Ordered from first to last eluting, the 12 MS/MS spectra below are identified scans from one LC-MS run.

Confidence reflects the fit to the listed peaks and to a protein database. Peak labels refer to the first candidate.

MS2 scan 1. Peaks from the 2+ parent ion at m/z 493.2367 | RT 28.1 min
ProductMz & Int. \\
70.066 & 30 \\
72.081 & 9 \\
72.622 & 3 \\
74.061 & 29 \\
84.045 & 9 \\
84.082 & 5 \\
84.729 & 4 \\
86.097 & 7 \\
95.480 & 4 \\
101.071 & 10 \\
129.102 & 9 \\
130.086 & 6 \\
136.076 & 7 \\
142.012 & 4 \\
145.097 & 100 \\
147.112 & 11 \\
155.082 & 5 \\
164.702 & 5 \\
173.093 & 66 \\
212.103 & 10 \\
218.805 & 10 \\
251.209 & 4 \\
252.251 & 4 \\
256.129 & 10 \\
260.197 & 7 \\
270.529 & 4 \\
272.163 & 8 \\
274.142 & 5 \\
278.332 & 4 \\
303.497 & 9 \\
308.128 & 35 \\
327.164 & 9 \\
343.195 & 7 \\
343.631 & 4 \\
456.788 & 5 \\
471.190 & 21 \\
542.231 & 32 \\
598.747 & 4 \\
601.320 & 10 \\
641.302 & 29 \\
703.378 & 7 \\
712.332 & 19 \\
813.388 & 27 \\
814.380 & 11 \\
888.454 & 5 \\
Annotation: {"y_1 +K": 147.112, "y_2 +C[+58.0055]": 308.128, "y_3 +Y": 471.190, "y_4 +A": 542.231, "y_5 +V": 641.302, "y_6 +A": 712.332, "y_7 +T": 813.388, "b_2 +TA": 173.093, "b_3 +T": 274.142, "y_1-H2O": 129.102, "y_1-NH3": 130.086, "b_2-H2O": 155.082, "b_3-H2O": 256.129, "b_4-H2O": 327.164, "a_1": 74.061, "a_2": 145.097, "internal TAV": 272.163, "imm(V)": 72.081, "imm(K-NH3)": 84.082, "imm(Y)": 136.076}
First choice: TATAVAYC[+58.0055]K - 90%

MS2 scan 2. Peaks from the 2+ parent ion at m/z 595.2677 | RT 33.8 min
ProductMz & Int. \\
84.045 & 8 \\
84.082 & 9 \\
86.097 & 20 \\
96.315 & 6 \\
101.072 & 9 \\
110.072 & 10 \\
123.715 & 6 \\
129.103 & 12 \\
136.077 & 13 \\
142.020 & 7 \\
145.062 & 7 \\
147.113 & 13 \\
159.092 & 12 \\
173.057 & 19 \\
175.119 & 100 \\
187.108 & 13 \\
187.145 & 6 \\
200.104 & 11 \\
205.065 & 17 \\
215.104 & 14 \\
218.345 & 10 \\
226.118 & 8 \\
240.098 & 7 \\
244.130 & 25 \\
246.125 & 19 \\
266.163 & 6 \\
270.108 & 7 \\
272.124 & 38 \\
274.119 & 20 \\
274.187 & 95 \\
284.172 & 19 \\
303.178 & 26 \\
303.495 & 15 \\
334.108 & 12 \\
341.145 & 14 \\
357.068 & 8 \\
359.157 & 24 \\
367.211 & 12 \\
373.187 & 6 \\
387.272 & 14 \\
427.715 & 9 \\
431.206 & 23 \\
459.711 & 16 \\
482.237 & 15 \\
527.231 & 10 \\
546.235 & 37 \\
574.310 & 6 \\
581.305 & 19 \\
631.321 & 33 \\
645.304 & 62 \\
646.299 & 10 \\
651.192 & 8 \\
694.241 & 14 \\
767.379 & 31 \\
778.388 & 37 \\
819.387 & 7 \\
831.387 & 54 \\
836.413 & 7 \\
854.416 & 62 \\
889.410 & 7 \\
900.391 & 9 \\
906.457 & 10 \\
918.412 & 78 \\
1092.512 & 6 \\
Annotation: {"y_1 +K": 147.113, "y_2 +H": 284.172, "y_3 +M[+15.9949]": 431.206, "y_4 +D": 546.235, "y_5 +V": 645.304, "y_6 +W": 831.387, "y_7 +S": 918.412, "y_7^2+": 459.711, "b_2 +DG": 173.057, "b_3 +V": 272.124, "b_4 +S": 359.157, "y_1-H2O": 129.103, "y_2-H2O": 266.163, "y_3-CH4SO": 367.211, "y_4-CH4SO": 482.237, "y_5-CH4SO": 581.305, "y_7-CH4SO": 854.416, "y_7-CH4SO^2+": 427.715, "b_4-H2O": 341.145, "b_5-H2O": 527.231, "a_2": 145.062, "a_3": 244.130, "internal VSW": 373.187, "imm(K-NH3)": 84.082, "imm(H)": 110.072, "imm(W)": 159.092}
First choice: DGVSWVDM[+15.9949]HK - 99%
PTMs: oxidation on M8; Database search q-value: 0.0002; Order taken from the database: D1-G2

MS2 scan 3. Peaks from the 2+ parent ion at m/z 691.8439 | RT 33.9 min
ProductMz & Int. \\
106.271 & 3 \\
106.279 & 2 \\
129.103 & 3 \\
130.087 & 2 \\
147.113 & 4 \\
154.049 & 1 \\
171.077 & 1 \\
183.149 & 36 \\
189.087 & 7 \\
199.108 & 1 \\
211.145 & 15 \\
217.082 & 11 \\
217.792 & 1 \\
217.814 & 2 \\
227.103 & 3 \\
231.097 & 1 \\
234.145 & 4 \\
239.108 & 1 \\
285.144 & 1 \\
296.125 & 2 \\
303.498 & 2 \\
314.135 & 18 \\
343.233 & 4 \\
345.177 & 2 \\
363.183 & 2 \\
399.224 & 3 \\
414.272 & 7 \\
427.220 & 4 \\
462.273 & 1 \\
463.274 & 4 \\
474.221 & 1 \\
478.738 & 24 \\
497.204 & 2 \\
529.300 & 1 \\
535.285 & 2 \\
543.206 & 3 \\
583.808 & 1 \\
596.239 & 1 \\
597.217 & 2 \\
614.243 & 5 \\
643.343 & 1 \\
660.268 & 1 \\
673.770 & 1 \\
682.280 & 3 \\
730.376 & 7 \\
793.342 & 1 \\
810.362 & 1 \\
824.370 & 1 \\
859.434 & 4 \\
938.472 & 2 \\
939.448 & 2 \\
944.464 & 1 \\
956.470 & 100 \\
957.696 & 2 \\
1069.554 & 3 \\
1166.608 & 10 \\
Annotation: {"y_1 +K": 147.113, "y_3 +PV": 343.233, "y_4 +A": 414.272, "y_5 +D": 529.300, "y_6 +N": 643.343, "y_7 +S": 730.376, "y_9 +PE": 956.470, "y_9^2+": 478.738, "y_10 +I": 1069.554, "y_10^2+": 535.285, "y_11 +P": 1166.608, "y_11^2+": 583.808, "b_2 +SE": 217.082, "b_3 +P": 314.135, "b_4 +I": 427.220, "y_1-H2O": 129.103, "y_1-NH3": 130.087, "y_9-NH3": 939.448, "b_3-H2O": 296.125, "a_2": 189.087, "a_4": 399.224, "internal PI-CO": 183.149, "internal EP-CO": 199.108, "internal PI": 211.145, "internal EP": 227.103, "internal PESND": 543.206, "internal PESNDA": 614.243}
First choice: SEPIPESNDAPVK - 99%
PTMs: none; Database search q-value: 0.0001; Order taken from the database: S1-E2, P5-E6, P11-V12

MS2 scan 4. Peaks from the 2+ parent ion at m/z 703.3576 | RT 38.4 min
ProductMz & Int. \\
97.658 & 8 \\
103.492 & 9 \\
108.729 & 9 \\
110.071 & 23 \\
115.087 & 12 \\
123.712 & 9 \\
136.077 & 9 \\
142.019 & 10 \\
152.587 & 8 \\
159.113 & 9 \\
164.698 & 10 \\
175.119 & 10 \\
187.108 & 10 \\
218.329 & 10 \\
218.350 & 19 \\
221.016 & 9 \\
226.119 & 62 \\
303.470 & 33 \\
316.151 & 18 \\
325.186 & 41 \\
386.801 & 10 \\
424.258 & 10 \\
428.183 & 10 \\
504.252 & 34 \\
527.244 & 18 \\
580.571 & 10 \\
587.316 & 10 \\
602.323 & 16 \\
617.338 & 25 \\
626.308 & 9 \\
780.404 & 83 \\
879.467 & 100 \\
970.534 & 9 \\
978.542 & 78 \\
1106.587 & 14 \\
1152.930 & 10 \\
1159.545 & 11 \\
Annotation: {"y_1 +R": 175.119, "y_4 +SNQ": 504.252, "y_5 +L": 617.338, "y_6 +Y": 780.404, "y_7 +V": 879.467, "y_8 +V": 978.542, "y_9 +Q": 1106.587, "y_10^2+ +P": 602.323, "b_4": 428.183, "b_5 +V": 527.244, "b_6 +V": 626.308, "internal PQ": 226.119, "internal PQV": 325.186, "internal PQVV": 424.258, "internal PQVVY": 587.316, "imm(Y)": 136.077}
First choice: SDPQVVYLSNQR - 99%
PTMs: none; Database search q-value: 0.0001; Order taken from the database: S1-D2, S9-Q11

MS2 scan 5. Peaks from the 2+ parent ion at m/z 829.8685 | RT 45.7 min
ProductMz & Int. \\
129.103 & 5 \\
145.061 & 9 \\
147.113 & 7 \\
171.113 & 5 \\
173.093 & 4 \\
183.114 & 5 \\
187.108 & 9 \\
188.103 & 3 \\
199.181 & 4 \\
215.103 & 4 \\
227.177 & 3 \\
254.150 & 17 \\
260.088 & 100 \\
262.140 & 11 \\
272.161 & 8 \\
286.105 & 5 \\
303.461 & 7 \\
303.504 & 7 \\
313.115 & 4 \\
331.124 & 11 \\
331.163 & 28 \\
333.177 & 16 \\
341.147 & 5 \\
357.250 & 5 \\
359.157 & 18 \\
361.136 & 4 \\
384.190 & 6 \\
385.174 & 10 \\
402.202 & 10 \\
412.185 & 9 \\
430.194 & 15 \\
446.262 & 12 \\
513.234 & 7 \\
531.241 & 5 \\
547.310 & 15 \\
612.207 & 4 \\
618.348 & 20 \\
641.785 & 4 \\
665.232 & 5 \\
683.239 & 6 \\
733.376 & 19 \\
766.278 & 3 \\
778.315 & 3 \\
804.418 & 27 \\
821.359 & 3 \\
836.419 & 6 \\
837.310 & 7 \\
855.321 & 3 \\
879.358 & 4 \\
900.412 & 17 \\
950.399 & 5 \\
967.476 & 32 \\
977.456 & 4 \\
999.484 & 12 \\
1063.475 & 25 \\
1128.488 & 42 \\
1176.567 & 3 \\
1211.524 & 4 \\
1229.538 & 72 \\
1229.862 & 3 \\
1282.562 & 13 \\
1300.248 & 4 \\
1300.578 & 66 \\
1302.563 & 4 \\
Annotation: {"y_1 +K": 147.113, "y_2 +D": 262.140, "y_3 +A": 333.177, "y_4 +L": 446.262, "y_5 +T": 547.310, "y_6 +A": 618.348, "y_7 +D": 733.376, "y_8 +A": 804.418, "y_9 +Y": 967.476, "y_10 +C[+58.0055]": 1128.488, "y_11 +T": 1229.538, "y_12 +A": 1300.578, "b_2 +SG": 145.061, "b_3 +D": 260.088, "b_4 +V": 359.157, "b_5 +A": 430.194, "b_6 +T": 531.241, "b_8 +C[+58.0055]Y": 855.321, "y_1-H2O": 129.103, "y_11-H2O": 1211.524, "y_12-H2O": 1282.562, "y_12-H2O^2+": 641.785, "b_4-H2O": 341.147, "b_5-H2O": 412.185, "b_6-H2O": 513.234, "b_8-H2O": 837.310, "a_4": 331.163, "a_5": 402.202, "prec-NH3^2+": 821.359, "internal VA": 171.113, "internal AT": 173.093, "internal DV-CO": 187.108, "internal DV": 215.103, "internal VAT-H2O": 254.150, "internal VAT": 272.161}
First choice: SGDVATC[+58.0055]YADATLADK - 90%

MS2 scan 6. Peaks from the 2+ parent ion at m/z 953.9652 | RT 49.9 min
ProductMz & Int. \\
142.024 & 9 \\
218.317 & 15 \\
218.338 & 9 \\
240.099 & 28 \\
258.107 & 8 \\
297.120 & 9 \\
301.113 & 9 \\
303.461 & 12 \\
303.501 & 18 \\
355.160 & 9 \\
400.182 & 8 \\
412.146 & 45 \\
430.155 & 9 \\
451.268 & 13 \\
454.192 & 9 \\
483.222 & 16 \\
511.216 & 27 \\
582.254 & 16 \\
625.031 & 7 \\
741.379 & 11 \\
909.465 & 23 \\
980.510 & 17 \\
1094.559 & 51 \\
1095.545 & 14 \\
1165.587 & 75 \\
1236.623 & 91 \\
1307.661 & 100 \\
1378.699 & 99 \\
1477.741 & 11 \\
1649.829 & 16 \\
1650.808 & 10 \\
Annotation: {"y_3 +IYR": 451.268, "y_7": 909.465, "y_8 +A": 980.510, "y_9 +N": 1094.559, "y_10 +A": 1165.587, "y_11 +A": 1236.623, "y_12 +A": 1307.661, "y_13 +A": 1378.699, "y_14 +V": 1477.741, "y_16 +GD": 1649.829, "b_2 +EQ": 258.107, "b_4 +GD": 430.155, "b_2-H2O": 240.099, "b_3-H2O": 297.120, "b_4-H2O": 412.146, "b_5-H2O": 511.216, "b_6-H2O": 582.254, "internal QGD": 301.113, "internal QGDV": 400.182}
First choice: EQGDVAAAANASEEIIYR - 99%
PTMs: none; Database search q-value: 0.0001; Order taken from the database: E1-Q2, G3-D4, S12-I15, I16-R18

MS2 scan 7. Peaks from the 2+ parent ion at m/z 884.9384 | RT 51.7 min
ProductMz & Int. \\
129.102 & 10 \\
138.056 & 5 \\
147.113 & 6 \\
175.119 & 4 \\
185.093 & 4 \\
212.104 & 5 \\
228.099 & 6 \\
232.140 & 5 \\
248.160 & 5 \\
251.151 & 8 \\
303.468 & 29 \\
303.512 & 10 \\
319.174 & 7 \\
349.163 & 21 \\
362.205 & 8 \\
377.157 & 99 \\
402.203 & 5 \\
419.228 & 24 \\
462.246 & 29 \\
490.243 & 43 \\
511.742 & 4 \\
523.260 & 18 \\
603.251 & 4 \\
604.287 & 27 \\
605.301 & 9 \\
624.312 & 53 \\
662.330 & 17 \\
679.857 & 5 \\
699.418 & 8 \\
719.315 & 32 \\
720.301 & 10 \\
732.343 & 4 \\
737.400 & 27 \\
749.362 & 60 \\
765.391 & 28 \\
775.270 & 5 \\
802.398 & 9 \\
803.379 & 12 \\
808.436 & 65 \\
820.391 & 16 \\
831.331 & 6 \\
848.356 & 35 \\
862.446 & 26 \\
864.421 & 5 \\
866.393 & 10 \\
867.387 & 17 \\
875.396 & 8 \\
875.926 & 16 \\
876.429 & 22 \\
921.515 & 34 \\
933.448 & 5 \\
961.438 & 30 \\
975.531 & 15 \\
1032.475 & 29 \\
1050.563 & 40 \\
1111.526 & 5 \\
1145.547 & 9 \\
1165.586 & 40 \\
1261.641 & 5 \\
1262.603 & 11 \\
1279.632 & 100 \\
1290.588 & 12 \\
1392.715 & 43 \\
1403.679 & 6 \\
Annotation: {"y_1 +R": 175.119, "y_2 +G": 232.140, "y_3 +S": 319.174, "y_5 +GF": 523.260, "y_6 +T": 624.312, "y_7 +I": 737.400, "y_8 +A": 808.436, "y_9 +I": 921.515, "y_10 +E": 1050.563, "y_11 +D": 1165.586, "y_12 +N": 1279.632, "y_13 +L": 1392.715, "y_14^2+ +H": 765.391, "b_3 +[-17.0265]-QQH": 377.157, "b_4 +L": 490.243, "b_5 +N": 604.287, "b_6 +D": 719.315, "b_7 +E": 848.356, "b_8 +I": 961.438, "b_9 +A": 1032.475, "b_10 +I": 1145.547, "y_12-NH3": 1262.603, "b_7-NH3": 831.331, "a_2": 212.104, "a_3": 349.163, "a_4": 462.246, "a_8": 933.448, "prec-H2O^2+": 875.926, "prec-NH3^2+": 876.429, "internal HL": 251.151, "internal ITGF": 419.228}
First choice: [-17.0265]-QQHLNDEIAITGFSGR - 99%
PTMs: cyclisation to pyroglutamate on the N-terminus; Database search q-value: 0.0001; Order taken from the database: Q1-Q2, G12-F13

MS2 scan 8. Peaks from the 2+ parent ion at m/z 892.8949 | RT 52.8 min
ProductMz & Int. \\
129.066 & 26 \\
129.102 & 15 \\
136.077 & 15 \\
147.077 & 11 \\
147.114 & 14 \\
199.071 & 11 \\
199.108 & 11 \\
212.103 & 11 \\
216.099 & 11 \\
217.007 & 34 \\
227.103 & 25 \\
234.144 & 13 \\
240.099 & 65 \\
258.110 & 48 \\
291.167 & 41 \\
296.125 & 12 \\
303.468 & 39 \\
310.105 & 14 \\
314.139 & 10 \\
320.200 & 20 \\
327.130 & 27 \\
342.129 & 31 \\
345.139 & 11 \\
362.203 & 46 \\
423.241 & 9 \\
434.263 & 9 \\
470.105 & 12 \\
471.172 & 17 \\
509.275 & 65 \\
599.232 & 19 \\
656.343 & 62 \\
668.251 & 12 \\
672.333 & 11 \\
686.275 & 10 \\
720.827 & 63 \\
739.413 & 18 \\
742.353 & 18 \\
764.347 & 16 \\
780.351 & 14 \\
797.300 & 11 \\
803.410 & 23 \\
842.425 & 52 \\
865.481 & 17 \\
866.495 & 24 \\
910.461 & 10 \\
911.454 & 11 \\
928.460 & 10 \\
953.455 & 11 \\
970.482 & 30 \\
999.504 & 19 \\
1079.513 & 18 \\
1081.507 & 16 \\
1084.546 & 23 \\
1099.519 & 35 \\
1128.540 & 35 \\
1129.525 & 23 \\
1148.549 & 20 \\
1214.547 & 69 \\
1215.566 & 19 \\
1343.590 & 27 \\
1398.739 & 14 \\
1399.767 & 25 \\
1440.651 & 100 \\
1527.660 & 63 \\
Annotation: {"y_1 +K": 147.114, "y_2 +S": 234.144, "y_3 +G": 291.167, "y_4 +A": 362.203, "y_5 +F": 509.275, "y_6 +F": 656.343, "y_7 +W": 842.425, "y_8 +Q": 970.482, "y_9 +E": 1099.519, "y_10 +D": 1214.547, "y_11 +E": 1343.590, "y_12 +P": 1440.651, "y_12^2+": 720.827, "y_13 +S": 1527.660, "y_13^2+": 764.347, "b_2 +EQ": 258.110, "b_3 +S": 345.139, "b_6 +PED": 686.275, "y_1-H2O": 129.102, "y_8-NH3": 953.455, "y_9-H2O": 1081.507, "b_2-H2O": 240.099, "b_3-H2O": 327.130, "b_6-H2O": 668.251, "b_7-H2O": 797.300, "internal AG": 129.066, "internal PE-CO": 199.108, "internal QS": 216.099, "internal PE": 227.103, "internal PED": 342.129, "internal PEDE": 471.172, "internal PEDEQ": 599.232}
First choice: EQSPEDEQWFFAGSK - 99%
PTMs: none; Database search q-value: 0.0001; Order taken from the database: E1-Q2

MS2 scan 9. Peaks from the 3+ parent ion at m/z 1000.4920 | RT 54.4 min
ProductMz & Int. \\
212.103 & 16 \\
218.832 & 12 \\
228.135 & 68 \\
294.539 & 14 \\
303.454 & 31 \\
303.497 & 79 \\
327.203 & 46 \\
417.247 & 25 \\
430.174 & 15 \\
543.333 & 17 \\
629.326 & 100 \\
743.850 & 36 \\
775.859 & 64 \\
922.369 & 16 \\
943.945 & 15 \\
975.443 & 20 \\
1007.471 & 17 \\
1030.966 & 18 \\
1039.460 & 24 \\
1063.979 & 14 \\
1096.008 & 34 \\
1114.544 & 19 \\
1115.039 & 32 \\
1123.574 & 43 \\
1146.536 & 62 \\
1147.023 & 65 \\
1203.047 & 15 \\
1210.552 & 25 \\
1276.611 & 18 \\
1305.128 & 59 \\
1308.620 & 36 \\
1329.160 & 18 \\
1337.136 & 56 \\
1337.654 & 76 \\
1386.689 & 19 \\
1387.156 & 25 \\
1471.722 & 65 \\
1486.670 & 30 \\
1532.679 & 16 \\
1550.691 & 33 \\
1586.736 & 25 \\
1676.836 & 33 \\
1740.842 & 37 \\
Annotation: {"y_3 +ELR": 417.247, "y_5 +PD": 629.326, "y_9": 1210.552, "y_12 +PQD": 1550.691, "y_12^2+": 775.859, "y_16^2+": 975.443, "y_17^2+ +Q": 1039.460, "y_18^2+ +L": 1096.008, "y_19^2+ +T": 1146.536, "y_22^2+ +PNI": 1308.620, "y_23^2+ +G": 1337.136, "b_2 +NL": 228.135, "b_3 +V": 327.203, "y_12-H2O": 1532.679, "y_12-CH4SO^2+": 743.850, "y_17-CH4SO^2+": 1007.471, "y_17-NH3^2+": 1030.966, "y_23-CH4SO^2+": 1305.128, "internal PN": 212.103}
First choice: NLVGPNITLQGNLDPQDM[+15.9949]YRDPDELR - 90%
PTMs: oxidation on M18; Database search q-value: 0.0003; Order taken from the database: N1-L2, P5-I7, G11-D14, P15-D17, M18-D21, P22-D23, E24-R26

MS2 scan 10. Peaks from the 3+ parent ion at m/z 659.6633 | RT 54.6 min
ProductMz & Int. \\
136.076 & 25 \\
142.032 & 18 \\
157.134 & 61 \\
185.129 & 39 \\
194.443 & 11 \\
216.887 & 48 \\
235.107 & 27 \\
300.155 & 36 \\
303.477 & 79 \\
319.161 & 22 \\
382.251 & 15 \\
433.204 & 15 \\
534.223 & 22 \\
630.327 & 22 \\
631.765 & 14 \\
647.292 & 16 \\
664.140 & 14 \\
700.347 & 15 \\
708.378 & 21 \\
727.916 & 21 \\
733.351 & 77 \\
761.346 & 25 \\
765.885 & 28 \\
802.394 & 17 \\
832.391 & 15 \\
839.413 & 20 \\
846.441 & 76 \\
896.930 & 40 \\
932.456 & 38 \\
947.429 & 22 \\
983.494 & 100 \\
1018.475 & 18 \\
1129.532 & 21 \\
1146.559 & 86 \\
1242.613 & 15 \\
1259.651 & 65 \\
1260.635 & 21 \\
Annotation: {"y_3 +GDK": 319.161, "y_4 +N": 433.204, "y_7 +SNV": 733.351, "y_8 +I": 846.441, "y_9 +H": 983.494, "y_10 +Y": 1146.559, "y_11 +L": 1259.651, "y_11^2+": 630.327, "y_13^2+ +GV": 708.378, "y_14^2+ +D": 765.885, "y_15^2+ +F": 839.413, "y_16^2+ +D": 896.930, "y_17^2+ +A": 932.456, "b_2 +IA": 185.129, "b_3 +D": 300.155, "y_10-NH3": 1129.532, "y_11-NH3": 1242.613, "a_2": 157.134, "imm(Y)": 136.076}
First choice: IADFDGVLYHISNVNGDK - 99%
PTMs: none; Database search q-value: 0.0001; Order taken from the database: G6-V7, S12-V14, G16-K18

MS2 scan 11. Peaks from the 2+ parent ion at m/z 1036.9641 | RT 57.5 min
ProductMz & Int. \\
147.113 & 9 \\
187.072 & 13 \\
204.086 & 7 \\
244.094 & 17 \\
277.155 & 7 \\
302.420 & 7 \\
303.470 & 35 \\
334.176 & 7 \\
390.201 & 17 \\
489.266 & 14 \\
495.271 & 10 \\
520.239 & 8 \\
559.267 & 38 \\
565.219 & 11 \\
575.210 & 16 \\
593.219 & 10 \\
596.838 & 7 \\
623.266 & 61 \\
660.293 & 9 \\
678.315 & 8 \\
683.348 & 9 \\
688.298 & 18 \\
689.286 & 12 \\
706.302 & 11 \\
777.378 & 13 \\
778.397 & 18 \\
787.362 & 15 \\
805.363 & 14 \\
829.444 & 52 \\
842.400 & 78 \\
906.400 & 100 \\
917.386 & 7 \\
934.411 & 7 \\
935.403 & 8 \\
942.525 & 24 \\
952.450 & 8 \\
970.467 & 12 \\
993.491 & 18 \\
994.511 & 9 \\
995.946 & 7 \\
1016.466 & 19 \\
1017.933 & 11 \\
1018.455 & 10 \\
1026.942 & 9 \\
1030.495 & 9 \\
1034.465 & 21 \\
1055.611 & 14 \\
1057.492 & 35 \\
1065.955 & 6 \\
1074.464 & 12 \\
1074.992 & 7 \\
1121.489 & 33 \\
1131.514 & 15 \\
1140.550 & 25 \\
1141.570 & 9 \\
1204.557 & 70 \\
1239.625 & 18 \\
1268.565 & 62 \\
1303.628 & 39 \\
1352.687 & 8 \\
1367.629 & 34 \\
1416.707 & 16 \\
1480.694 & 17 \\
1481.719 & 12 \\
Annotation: {"y_5": 623.266, "y_7 +PW": 906.400, "y_8 +Q": 1034.465, "y_9 +S": 1121.489, "y_10 +F": 1268.565, "y_11 +V": 1367.629, "y_12 +L": 1480.694, "b_2 +GE": 187.072, "b_3 +G": 244.094, "b_6 +EGY": 593.219, "b_7 +L": 706.302, "b_8 +V": 805.363, "b_9 +F": 952.450, "y_5-CH4SO": 559.267, "y_9-CH4SO": 1057.492, "y_10-CH4SO": 1204.557, "y_11-CH4SO": 1303.628, "y_12-CH4SO": 1416.707, "y_14-NH3^2+": 842.400, "y_16-NH3^2+": 935.403, "b_6-H2O": 575.210, "b_7-H2O": 688.298, "b_8-H2O": 787.362, "a_7": 678.315, "a_8": 777.378, "internal YL": 277.155, "internal GYL": 334.176}
First choice: GEGEGYLVFSQPWPGM[+15.9949]M[+15.9949]R - 99%
PTMs: oxidation on M16 and oxidation on M17; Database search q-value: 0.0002; Order taken from the database: G1-E2, E4-Y6, P12-W13, P14-R18

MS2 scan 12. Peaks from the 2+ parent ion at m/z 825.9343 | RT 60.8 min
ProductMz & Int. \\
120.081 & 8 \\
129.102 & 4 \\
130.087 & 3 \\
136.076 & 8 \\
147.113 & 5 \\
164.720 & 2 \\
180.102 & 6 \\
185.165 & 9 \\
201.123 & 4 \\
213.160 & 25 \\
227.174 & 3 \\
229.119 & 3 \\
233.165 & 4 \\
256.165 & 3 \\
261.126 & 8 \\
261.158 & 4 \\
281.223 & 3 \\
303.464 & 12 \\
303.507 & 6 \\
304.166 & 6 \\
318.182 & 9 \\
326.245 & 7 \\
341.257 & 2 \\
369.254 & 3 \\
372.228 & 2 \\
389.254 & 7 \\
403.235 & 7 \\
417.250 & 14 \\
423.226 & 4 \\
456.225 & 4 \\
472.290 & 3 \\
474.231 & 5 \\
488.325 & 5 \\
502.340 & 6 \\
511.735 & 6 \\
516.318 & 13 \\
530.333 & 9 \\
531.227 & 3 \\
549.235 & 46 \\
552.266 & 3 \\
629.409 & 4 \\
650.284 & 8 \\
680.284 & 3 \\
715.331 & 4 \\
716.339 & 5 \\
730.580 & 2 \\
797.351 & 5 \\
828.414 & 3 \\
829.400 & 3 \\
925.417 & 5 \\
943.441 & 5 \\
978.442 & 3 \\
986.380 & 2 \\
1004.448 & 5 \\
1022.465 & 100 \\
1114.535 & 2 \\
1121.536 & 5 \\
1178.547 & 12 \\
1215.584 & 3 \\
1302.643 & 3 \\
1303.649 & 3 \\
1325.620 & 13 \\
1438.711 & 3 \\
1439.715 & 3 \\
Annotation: {"y_1 +K": 147.113, "y_5": 549.235, "y_6 +T": 650.284, "y_7 +F": 797.351, "y_9 +GA": 925.417, "y_10 +P": 1022.465, "y_10^2+": 511.735, "y_11 +V": 1121.536, "y_12 +G": 1178.547, "y_13 +F": 1325.620, "y_14 +I": 1438.711, "b_2 +VI": 213.160, "b_3 +I": 326.245, "b_5 +FG": 530.333, "b_6 +V": 629.409, "y_1-H2O": 129.102, "y_1-NH3": 130.087, "y_5-H2O": 531.227, "y_10-H2O": 1004.448, "y_11-H2O^2+": 552.266, "a_2": 185.165, "a_5": 502.340, "internal II": 227.174, "internal FGV": 304.166, "internal IFG": 318.182, "internal IFGV": 417.250, "imm(F)": 120.081, "y_14 M+1": 1439.715}
First choice: VIIFGVPGAFTPGC[+58.0055]SK - 90%
Probable co-eluting peptide: LM[+15.9949]ISM[+15.9949]FDNDASGTIDIYEFEK (3+, m/z 824.37): b_2 261.126, y_3 423.226, y_5 715.331, y_6 828.414, y_7 943.441

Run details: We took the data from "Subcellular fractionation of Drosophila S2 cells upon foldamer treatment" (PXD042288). The sample under study is from Drosophila melanogaster. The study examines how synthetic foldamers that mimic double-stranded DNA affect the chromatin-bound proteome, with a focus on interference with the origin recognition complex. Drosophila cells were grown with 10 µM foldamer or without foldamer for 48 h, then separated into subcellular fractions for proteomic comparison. Sample details: material: cultured cells; medium: Schneider's Drosophila medium; time: 48 h. Digested with trypsin. How were the spectra acquired? On Q Exactive HF, using HCD.